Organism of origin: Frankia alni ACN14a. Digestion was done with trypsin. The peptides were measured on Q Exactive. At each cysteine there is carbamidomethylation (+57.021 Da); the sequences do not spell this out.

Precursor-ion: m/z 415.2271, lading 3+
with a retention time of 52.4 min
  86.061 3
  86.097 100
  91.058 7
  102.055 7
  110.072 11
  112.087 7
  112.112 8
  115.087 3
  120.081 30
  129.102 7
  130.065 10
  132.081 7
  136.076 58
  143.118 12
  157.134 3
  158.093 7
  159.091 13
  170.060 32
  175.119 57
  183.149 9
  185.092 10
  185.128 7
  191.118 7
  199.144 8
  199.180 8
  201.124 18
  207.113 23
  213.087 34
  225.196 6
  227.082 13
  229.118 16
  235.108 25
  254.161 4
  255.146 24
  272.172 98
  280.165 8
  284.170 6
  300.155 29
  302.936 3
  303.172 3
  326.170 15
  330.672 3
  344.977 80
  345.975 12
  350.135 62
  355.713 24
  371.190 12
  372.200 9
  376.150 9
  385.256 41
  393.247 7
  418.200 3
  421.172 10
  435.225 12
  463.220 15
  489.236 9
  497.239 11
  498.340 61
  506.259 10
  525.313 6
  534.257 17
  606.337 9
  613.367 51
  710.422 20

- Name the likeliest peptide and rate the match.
  YADLAPDLIPR 99%

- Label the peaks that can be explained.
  {"immonium L/I": 86.097, "immonium R-NH3": 112.087, "immonium Y": 136.076, "internal LA-CO": 157.134, "y1-NH3": 158.093, "y1": 175.119, "internal PD-CO": 185.092, "internal LA": 185.128, "internal DL-CO": 201.124, "a2": 207.113, "internal PD": 213.087, "internal DL": 229.118, "b2": 235.108, "y2-H2O": 254.161, "y2-NH3": 255.146, "y2": 272.172, "internal ADL": 300.155, "internal PDL": 326.170, "b3": 350.135, "y6++": 355.713, "internal ADLA": 371.190, "y3": 385.256, "a4": 435.225, "b4": 463.220, "y4": 498.340, "a5": 506.259, "b5": 534.257, "y5": 613.367, "y6": 710.422}

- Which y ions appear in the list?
  y1, y2, y3, y4, y5 and y6.

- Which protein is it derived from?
  2,3-bisphosphoglycerate-dependent phosphoglycerate mutase (gpmA, Q0RS35), residues 136 to 146.

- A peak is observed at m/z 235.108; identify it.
  Ion: b2. m/z: 235.108. Corresponds to the first 2 residues (YA), charge 1+.

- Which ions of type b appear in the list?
  b2, b3, b4 and b5.